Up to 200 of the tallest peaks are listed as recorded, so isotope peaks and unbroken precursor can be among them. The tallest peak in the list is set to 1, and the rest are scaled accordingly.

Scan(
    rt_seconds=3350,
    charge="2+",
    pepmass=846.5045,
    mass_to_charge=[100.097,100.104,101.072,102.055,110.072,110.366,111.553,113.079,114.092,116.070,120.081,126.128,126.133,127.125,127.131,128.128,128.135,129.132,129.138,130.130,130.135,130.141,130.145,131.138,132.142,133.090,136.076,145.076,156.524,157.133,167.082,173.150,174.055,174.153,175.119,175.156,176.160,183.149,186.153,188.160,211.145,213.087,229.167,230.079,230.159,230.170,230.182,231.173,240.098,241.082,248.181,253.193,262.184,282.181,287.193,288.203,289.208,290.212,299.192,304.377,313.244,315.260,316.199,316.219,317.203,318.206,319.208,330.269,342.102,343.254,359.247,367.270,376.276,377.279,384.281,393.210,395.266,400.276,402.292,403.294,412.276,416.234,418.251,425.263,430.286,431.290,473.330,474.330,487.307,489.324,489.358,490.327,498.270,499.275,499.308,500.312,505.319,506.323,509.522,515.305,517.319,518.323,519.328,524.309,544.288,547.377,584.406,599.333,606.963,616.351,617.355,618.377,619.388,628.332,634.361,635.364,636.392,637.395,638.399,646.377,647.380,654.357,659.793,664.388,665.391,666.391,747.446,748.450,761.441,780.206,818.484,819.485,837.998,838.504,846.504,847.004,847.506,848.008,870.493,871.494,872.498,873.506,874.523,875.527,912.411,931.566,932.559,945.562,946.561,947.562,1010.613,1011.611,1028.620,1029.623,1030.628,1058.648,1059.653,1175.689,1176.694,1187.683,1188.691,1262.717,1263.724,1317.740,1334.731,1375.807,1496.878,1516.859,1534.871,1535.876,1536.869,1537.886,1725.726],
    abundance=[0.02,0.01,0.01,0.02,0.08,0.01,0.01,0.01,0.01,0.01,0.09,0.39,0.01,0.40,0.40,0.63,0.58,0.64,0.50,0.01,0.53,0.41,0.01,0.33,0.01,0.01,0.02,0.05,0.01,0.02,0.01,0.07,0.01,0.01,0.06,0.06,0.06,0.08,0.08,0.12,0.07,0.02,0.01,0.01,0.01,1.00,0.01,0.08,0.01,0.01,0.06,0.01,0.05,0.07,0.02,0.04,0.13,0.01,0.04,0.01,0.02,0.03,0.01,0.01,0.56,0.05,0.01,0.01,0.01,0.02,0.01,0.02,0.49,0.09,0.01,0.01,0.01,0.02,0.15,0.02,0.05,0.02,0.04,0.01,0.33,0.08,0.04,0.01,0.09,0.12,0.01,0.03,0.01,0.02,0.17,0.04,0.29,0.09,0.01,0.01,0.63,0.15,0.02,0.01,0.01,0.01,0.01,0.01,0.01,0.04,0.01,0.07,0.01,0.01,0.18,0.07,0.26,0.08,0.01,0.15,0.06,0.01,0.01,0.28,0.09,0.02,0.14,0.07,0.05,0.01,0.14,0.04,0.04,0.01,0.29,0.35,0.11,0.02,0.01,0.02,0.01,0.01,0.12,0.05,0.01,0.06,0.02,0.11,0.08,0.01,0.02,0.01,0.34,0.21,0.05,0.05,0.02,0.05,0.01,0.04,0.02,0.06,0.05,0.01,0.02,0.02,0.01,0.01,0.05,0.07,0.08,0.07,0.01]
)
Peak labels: 376.276 (y1 +K(+229.16)) | 505.319 (y2 +E) | 634.361 (y3 +E) | 747.446 (y4 +L) | 818.484 (y5 +A) | 931.566 (y6 +L) | 1028.620 (y7 +P) | 1175.689 (y8 +F) | 1262.717 (y9 +S) | 1375.807 (y10 +L) | 317.203 (b1 +(+229.16)-S) | 430.286 (b2 +L) | 517.319 (b3 +S) | 664.388 (b4 +F) | 761.441 (b5 +P) | 874.523 (b6 +L) | 945.562 (b7 +A) | 1058.648 (b8 +L) | 1187.683 (b9 +E) | 359.247 (y1-NH3) | 487.307 (y2-H2O) | 616.351 (y3-H2O) | 1010.613 (y7-H2O) | 412.276 (b2-H2O) | 499.308 (b3-H2O) | 646.377 (b4-H2O) | 289.208 (a1) | 402.292 (a2) | 489.324 (a3) | 636.392 (a4) | 837.998 (precursor-NH3^2) | 846.504 (precursor^2) | 183.149 (internal-PL-CO) | 211.145 (internal-PL) | 282.181 (internal-PLA) | 395.266 (internal-PLAL) | 524.309 (internal-PLALE) | 102.055 (immonium E) | 120.081 (immonium F) | 230.170 (whole tag) | 126.128 (reporter ion) | 126.133 (reporter ion) | 127.125 (reporter ion) | 127.131 (reporter ion) | 128.128 (reporter ion) | 128.135 (reporter ion) | 129.132 (reporter ion) | 129.138 (reporter ion) | 130.130 (reporter ion) | 130.135 (reporter ion) | 130.141 (reporter ion) | 130.145 (reporter ion) | 131.138 (reporter ion) | 132.142 (reporter ion isotope) | 231.173 (whole tag isotope) | 290.212 (a1 isotope) | 318.206 (b1 isotope) | 319.208 (b1 2nd isotope) | 377.279 (y1 isotope) | 403.294 (a2 isotope) | 431.290 (b2 isotope) | 490.327 (a3 isotope) | 500.312 (b3-H2O isotope) | 506.323 (y2 isotope) | 518.323 (b3 isotope) | 519.328 (b3 2nd isotope) | 617.355 (y3-H2O isotope) | 635.364 (y3 isotope) | 637.395 (a4 isotope) | 638.399 (a4 2nd isotope) | 647.380 (b4-H2O isotope) | 665.391 (b4 isotope) | 666.391 (b4 2nd isotope) | 748.450 (y4 isotope) | 819.485 (y5 isotope) | 838.504 (precursor-NH3^2 isotope) | 847.004 (precursor^2 isotope) | 847.506 (precursor^2 2nd isotope) | 848.008 (precursor^2 3rd isotope) | 875.527 (b6 isotope) | 946.561 (b7 isotope) | 947.562 (b7 2nd isotope) | 1011.611 (y7-H2O isotope) | 1029.623 (y7 isotope) | 1030.628 (y7 2nd isotope) | 1059.653 (b8 isotope) | 1176.694 (y8 isotope) | 1188.691 (b9 isotope) | 1263.724 (y9 isotope)
Sequence: (+229.16)-SLSFPLALEEK(+229.16)
Probability: 99%
Theoretical neutral mass: 1690.9911 Da
Precursor mass error: +2.0 ppm
Explained intensity: 87%
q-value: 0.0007
Protein match: Titin (Ttn, A2ASS6)
Position in protein: 3991-4001
Taxon: Mus musculus
Neutral mass: 1690.994 Da
Order not fixed by the main ion series: none

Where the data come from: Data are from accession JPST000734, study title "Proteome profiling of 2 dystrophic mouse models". The biological material was derived from Mus musculus. Conditions of this sample: strain: C57BL/6 background; material: tibialis anterior muscle; health: mixed: healthy and Duchenne muscular dystrophy models; time: 16 weeks of age; multiplexed genotypes: wild type, mdx, mdx52 (3 mice each); fraction: IEF fraction 62. Proteolysis was carried out with trypsin. Recorded with HCD fragmentation (instrument: Q Exactive).